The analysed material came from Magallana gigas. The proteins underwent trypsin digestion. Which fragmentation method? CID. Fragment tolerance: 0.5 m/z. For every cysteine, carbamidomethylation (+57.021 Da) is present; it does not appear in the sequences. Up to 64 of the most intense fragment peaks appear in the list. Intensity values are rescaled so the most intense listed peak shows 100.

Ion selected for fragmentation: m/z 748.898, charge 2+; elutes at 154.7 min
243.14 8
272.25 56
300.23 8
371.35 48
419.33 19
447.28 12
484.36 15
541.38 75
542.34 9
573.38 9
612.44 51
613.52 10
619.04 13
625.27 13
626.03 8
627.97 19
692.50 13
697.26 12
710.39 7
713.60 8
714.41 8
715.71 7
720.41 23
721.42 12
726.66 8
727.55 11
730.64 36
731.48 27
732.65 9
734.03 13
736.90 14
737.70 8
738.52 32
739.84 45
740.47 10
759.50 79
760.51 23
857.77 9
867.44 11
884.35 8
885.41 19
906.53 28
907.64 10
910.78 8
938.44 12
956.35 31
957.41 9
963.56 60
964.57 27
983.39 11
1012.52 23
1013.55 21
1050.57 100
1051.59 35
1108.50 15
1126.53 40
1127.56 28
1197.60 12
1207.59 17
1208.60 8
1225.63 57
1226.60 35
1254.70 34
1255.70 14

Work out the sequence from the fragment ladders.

A neutral mass of 1495.781 Da follows from the precursor at m/z 748.898 with charge 2+.

The y series goes from the C-terminus, and its starting value is water plus a proton (19.018):
y2 272.25: +253.23 = tentatively P + R, order unknown
y3 371.35: +99.10 = V
y4 484.36: +113.01 = L/I
y5 541.38: +57.02 = G
y6 612.44: +71.06 = A
y7 759.50: +147.06 = F
y8 906.53: +147.03 = F
y9 963.56: +57.03 = G
y10 1050.57: +87.01 = S
y11 1197.60: +147.03 = F
y12 1254.70: +57.10 = G
Between the last y ion and the whole peptide (MH+): 242.09 = tentatively E + L/I, or K/Q + N, order unknown

b ladder, read from the N-terminal end, beginning with a proton (1.007):
b2 243.14: +242.13 = tentatively E + L/I, or K/Q + N, order unknown
b3 300.23: +57.09 = G
b4 447.28: +147.05 = F
b? 738.52: +291.24 = tentatively C(+57.02) + M, or K/Q + Y, order unknown
b? 885.41: +146.89 = F
b? 956.35: +70.94 = A
b? 1126.53: +170.18 = tentatively A + V, or G + L/I, order unknown
b? 1225.63: +99.10 = V
Between the last b ion and the whole peptide (MH+ - H2O): 253.15 = tentatively P + R, order unknown

These singly charged ions give only part of the sequence: <242.13>GFSGFFAGLV<253.23>. L is written for L/I.

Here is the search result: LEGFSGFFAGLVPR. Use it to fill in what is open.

242.13 = LE (calculated 242.127)
253.23 = PR (calculated 253.154)
Peptide mass: 1495.782 Da (calculated).

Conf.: secure
Ion assignments: 272.25 y2 | 371.35 y3 | 484.36 y4 | 541.38 y5 | 612.44 y6 | 759.50 y7 | 906.53 y8 | 963.56 y9 | 1050.57 y10 | 1197.60 y11 | 1254.70 y12 | 627.97 y12++ | 692.50 y13++ | 243.14 b2 | 300.23 b3 | 447.28 b4 | 738.52 b7 | 885.41 b8 | 956.35 b9 | 1126.53 b11 | 1225.63 b12 | 573.38 b6-H2O | 720.41 b7-H2O | 867.44 b8-H2O | 938.44 b9-H2O | 1108.50 b11-H2O | 1207.59 b12-H2O | 419.33 a4 | 710.39 a7 | 739.84 parent-H2O++ | 542.34 y5 isotope | 613.52 y6 isotope | 721.42 b7-H2O isotope | 760.51 y7 isotope | 907.64 y8 isotope | 957.41 b9 isotope | 964.57 y9 isotope | 1051.59 y10 isotope | 1127.56 b11 isotope | 1208.60 b12-H2O isotope | 1226.60 b12 isotope | 1255.70 y12 isotope